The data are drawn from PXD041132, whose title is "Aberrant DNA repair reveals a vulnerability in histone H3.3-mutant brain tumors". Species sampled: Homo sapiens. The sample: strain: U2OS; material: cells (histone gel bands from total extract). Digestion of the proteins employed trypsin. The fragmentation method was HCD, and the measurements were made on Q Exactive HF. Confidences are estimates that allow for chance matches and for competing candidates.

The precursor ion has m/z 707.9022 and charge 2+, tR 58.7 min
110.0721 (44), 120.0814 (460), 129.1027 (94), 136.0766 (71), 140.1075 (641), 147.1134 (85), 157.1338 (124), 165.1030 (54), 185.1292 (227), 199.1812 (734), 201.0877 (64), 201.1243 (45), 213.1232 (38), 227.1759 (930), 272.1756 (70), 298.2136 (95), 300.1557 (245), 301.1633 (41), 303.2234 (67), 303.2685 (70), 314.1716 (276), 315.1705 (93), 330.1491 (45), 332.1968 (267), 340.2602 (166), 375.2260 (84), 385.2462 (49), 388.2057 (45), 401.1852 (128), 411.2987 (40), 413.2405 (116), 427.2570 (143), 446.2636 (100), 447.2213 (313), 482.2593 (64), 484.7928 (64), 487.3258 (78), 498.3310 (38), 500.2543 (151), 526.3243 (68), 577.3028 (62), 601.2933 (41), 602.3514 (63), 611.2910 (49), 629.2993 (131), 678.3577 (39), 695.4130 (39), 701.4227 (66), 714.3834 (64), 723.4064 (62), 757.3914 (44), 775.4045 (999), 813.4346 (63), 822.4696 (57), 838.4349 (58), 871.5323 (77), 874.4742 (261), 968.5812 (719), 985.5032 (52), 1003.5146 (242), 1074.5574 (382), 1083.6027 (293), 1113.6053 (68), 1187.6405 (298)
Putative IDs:
1) FK(prop)DPGLVDQLVK (90%)
Modified residues: propionylation on K2
Mass error: +2.2 ppm
Intensity explained: 28%
Bonds covered: 8 of 11
Protein: Serine--tRNA ligase, cytoplasmic (SARS1, P49591)
Protein positions: 27-38
Protein's organism: Homo sapiens
Neutral mass: 1413.790 Da
Order taken from the database: F1-K2, Q9-V11
Annotation: 120.08 Imm-F | 129.10 y1-18 | 147.11 y1 | 315.17 b2-17 | 332.20 b2 | 427.26 y8-18^2+ | 447.22 b3 | 482.26 internal-PGLVD | 484.79 y9^2+ | 487.33 y4 | 601.29 b5 | 602.35 y5 | 701.42 y6 | 714.38 b6 | 871.53 y8 | 968.58 y9 | 1083.60 y10